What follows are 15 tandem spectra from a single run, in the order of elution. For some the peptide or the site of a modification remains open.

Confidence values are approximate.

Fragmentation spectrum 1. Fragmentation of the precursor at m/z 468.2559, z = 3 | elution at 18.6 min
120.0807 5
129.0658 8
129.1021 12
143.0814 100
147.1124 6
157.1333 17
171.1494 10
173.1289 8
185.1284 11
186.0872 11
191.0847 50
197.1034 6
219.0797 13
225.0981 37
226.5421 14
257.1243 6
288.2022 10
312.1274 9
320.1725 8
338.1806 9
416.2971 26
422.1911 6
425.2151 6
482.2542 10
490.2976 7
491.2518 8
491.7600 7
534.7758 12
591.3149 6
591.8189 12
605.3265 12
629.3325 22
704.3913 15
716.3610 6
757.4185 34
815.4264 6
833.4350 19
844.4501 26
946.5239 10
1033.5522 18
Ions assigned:
147.1124: y(1)
490.2976: y(4)
605.3265: y(5)
704.3913: y(6)
833.4350: y(7)
946.5239: y(8)
1033.5522: y(9)
185.1284: b(2)
129.1021: y(1)-H2O
815.4264: y(7)-H2O
157.1333: a(2)
Rank 1: IAGQSLEVDNKTK
Chance of being right: 99%

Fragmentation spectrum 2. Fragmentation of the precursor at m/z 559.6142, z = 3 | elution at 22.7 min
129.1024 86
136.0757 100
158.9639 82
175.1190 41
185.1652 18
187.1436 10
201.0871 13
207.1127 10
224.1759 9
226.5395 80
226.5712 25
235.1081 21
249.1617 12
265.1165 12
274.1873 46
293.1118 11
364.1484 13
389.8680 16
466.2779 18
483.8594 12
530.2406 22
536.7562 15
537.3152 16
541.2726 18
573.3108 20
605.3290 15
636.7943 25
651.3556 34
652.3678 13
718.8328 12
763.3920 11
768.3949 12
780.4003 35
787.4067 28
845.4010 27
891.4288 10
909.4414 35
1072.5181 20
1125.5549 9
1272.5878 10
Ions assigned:
175.1190: y(1)
466.2779: y(3)
537.3152: y(4)
651.3556: y(5)
780.4003: y(6)
909.4414: y(7)
536.7562: y(8)²⁺
1272.5878: y(10)
636.7943: y(10)²⁺
605.3290: b(5)
768.3949: b(6)
891.4288: y(7)-H2O
224.1759: b(2)-H2O
364.1484: int YAE
136.0757: imm. Y
Rank 1: KLYAEYEENAYKR
Chance of being right: 99%

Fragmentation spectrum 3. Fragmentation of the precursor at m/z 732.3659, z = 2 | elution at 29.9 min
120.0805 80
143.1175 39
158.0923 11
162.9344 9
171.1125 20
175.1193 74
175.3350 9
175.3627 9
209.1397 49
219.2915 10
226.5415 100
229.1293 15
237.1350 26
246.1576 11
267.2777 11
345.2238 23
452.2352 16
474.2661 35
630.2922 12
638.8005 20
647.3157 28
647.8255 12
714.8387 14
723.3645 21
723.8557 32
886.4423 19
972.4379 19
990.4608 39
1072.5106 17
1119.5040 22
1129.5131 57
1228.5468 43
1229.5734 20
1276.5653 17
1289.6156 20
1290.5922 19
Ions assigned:
175.1193: y(1)
246.1576: y(2)
345.2238: y(3)
474.2661: y(4)
452.2352: y(8)²⁺
647.3157: y(12)²⁺
171.1125: b(2)
990.4608: b(10)
1119.5040: b(11)
1289.6156: b(13)
158.0923: y(1)-NH3
229.1293: y(2)-NH3
886.4423: y(8)-NH3
1129.5131: y(11)-NH3
638.8005: y(12)-NH3²⁺
143.1175: a(2)
723.3645: precursor-H2O²⁺
723.8557: precursor-NH3²⁺
120.0805: imm. F
Rank 1: GIFGGEASRDEVAR
Chance of being right: 90%

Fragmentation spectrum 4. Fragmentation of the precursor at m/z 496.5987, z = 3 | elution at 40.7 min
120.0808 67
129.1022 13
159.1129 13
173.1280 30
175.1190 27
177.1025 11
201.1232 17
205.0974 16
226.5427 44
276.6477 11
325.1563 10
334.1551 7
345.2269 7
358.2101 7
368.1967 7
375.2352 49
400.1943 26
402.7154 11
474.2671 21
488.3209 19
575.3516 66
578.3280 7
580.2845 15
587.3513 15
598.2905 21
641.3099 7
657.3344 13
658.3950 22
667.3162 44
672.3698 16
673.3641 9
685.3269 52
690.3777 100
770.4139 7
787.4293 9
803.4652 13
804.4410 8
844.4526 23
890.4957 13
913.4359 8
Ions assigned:
175.1190: y(1)
375.2352: y(3)
488.3209: y(4)
575.3516: y(5)
690.3777: y(6)
803.4652: y(7)
890.4957: y(8)
400.1943: b(3)
598.2905: b(5)
685.3269: b(6)
913.4359: b(8)
657.3344: b(12)²⁺
358.2101: y(3)-NH3
672.3698: y(6)-H2O
580.2845: b(5)-H2O
667.3162: b(6)-H2O
173.1280: int SL-CO
201.1232: int SL
Rank 1: NREPTSLDSLSIR
Chance of being right: 99%
Likely co-fragmented peptide: FGEAIEVAR/2 at m/z 496.26, with b(2) 205.0974, y(3) 345.2269, y(4) 474.2671, y(5) 587.3513, y(7) 787.4293, y(8) 844.4526

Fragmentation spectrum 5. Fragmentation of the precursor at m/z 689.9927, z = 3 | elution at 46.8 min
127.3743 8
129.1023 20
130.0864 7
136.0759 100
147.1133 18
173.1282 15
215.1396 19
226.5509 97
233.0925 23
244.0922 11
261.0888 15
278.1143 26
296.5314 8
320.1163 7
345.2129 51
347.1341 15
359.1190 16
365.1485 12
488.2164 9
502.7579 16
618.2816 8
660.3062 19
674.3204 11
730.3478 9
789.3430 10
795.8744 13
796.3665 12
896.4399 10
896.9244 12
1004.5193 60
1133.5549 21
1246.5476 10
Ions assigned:
147.1133: y(1)
345.2129: y(3)
1004.5193: y(9)
502.7579: y(9)²⁺
1133.5549: y(10)
795.8744: y(14)²⁺
278.1143: b(2)
365.1485: b(3)
129.1023: y(1)-H2O
130.0864: y(1)-NH3
261.0888: b(2)-NH3
347.1341: b(3)-H2O
796.3665: b(14)-NH3²⁺
244.0922: int DQ
359.1190: int DQD
660.3062: int PGSRFD
136.0759: imm. Y
Rank 1: YNSLDQDVEPGSRFDPTK
Chance of being right: 90%

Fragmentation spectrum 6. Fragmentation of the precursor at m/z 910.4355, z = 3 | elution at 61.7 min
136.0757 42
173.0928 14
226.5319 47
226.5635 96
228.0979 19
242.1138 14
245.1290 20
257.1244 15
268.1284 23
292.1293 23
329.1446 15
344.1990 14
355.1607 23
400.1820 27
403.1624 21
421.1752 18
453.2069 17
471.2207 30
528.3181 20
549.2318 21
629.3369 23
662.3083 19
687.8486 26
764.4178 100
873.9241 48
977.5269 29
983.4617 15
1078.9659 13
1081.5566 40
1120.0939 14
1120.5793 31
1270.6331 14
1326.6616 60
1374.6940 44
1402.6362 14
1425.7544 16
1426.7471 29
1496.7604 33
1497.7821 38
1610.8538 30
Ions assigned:
764.4178: y(7)
1374.6940: y(13)
687.8486: y(13)²⁺
873.9241: y(17)²⁺
421.1752: b(3)
549.2318: b(4)
662.3083: b(5)
983.4617: b(8)
403.1624: b(3)-H2O
136.0757: imm. Y
Rank 1: [+42.0106]-SYQQLTGYPSSTPQAQADPHLGNAR
Chance of being right: 90%

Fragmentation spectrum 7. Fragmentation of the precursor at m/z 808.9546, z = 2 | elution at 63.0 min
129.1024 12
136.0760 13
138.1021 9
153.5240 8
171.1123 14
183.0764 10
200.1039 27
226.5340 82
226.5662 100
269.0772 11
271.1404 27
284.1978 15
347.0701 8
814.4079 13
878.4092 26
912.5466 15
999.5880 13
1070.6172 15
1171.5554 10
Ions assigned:
912.5466: y(10)
999.5880: y(11)
1070.6172: y(12)
200.1039: b(2)
271.1404: b(3)
129.1024: y(1)-H2O
183.0764: b(2)-NH3
136.0760: imm. Y
Rank 1: AQAYLASPAVVAASAVK
Chance of being right: 90%

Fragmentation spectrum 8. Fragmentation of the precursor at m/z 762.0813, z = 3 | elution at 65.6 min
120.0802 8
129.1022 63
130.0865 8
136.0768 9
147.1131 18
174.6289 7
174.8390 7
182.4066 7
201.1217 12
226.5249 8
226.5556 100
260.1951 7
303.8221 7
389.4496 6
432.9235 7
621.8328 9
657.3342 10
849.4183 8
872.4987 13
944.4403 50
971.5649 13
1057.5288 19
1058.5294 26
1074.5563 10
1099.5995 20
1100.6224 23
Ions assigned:
147.1131: y(1)
260.1951: y(2)
872.4987: y(9)
971.5649: y(10)
1099.5995: y(12)
944.4403: b(9)
1057.5288: b(10)
621.8328: b(12)²⁺
657.3342: b(13)²⁺
129.1022: y(1)-H2O
130.0865: y(1)-NH3
Rank 1: RLSESQGADLKGAVEQAAAAALK
Chance of being right: 90%

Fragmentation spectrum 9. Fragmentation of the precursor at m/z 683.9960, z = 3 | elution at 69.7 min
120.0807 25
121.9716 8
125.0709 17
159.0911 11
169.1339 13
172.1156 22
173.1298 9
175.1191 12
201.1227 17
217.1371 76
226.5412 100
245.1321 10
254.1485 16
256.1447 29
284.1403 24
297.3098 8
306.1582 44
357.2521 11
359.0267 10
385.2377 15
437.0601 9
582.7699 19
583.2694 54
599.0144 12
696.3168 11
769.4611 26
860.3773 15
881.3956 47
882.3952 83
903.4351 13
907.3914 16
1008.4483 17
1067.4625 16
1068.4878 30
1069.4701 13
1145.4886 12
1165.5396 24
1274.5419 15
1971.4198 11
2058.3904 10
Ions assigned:
175.1191: y(1)
907.3914: y(8)
1008.4483: y(9)
1145.4886: y(10)
1274.5419: y(11)
903.4351: y(16)²⁺
245.1321: b(2)
284.1403: b(3)-H2O
217.1371: a(2)
120.0807: imm. F
Rank 1: MLGTLIFEHTEGASDC[+57.0215]LR
Chance of being right: 90%

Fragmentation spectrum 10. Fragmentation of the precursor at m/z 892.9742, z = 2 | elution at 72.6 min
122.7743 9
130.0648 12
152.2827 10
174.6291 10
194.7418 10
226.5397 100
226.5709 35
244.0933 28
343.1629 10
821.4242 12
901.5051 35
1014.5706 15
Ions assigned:
901.5051: y(8)
1014.5706: y(9)
244.0933: b(2)
343.1629: b(3)
Rank 1: NEVQNSVLPSLENITK
Chance of being right: 90%

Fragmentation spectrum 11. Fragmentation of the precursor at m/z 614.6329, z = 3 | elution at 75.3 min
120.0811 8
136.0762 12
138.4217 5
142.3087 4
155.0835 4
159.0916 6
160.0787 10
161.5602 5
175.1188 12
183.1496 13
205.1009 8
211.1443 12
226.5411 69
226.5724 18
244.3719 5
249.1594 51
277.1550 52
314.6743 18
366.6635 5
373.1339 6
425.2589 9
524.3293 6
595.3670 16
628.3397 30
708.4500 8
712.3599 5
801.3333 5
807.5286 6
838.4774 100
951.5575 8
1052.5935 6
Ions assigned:
175.1188: y(1)
425.2589: y(3)
524.3293: y(4)
595.3670: y(5)
708.4500: y(6)
205.1009: a(2)
159.0916: imm. W
Rank 1: MTDQEWDEVIAVHLR
Chance of being right: 90%

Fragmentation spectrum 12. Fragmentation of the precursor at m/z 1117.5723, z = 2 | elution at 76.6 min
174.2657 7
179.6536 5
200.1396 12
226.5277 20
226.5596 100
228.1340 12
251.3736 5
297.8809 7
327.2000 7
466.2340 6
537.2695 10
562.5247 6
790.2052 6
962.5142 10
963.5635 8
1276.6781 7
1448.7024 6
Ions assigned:
466.2340: y(4)
537.2695: y(5)
1276.6781: y(14)
228.1340: b(2)
327.2000: b(3)
200.1396: a(2)
Rank 1: NIVTTNAEDGSGIGAAIIAAM[+15.9949]TK
Chance of being right: 60%

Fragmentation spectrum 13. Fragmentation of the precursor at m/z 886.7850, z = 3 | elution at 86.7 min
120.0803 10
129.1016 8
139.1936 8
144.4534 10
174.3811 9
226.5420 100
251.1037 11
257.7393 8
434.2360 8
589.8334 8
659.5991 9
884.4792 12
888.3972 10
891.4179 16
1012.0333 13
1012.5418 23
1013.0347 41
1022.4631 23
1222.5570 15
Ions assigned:
434.2360: y(4)
891.4179: y(8)
1022.4631: y(9)
1222.5570: y(11)
884.4792: b(9)
Rank 1: KVLSANAEAPLNVESIMNDIDATSR
Chance of being right: 60%

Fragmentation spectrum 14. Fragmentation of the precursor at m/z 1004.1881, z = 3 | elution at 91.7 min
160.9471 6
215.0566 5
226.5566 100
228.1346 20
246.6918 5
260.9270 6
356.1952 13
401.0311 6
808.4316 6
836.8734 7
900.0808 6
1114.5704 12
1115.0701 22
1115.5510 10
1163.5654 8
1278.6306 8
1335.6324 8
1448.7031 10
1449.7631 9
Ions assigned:
1278.6306: y(12)
1335.6324: y(13)
1448.7031: y(14)
1114.5704: y(21)²⁺
228.1346: b(2)
356.1952: b(3)
1115.0701: y(21)²⁺ isotope
Rank 1: VQQVLTNPGVLEHFLGDTSSSAEIAELR
Chance of being right: 60%

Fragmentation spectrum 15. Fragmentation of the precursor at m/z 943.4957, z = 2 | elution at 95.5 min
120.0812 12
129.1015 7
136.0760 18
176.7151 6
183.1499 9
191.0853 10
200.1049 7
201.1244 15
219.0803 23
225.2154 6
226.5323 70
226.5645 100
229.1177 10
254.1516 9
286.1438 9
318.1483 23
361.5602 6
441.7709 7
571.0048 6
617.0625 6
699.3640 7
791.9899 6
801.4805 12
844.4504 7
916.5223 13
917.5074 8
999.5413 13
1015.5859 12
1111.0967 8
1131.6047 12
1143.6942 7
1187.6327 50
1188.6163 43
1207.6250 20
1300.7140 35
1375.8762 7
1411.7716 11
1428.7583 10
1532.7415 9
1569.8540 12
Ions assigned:
801.4805: y(7)
916.5223: y(8)
1015.5859: y(9)
1187.6327: y(11)
1300.7140: y(12)
1428.7583: y(13)
229.1177: b(2)
286.1438: b(3)
699.3640: b(7)
201.1244: a(2)
Rank 1: DIGTAQIGDVDIASELIR
Chance of being right: 90%

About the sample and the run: This sample is of Fomitopsis pinicola origin. The proteins underwent trypsin digestion. Measured on Orbitrap Exploris 480.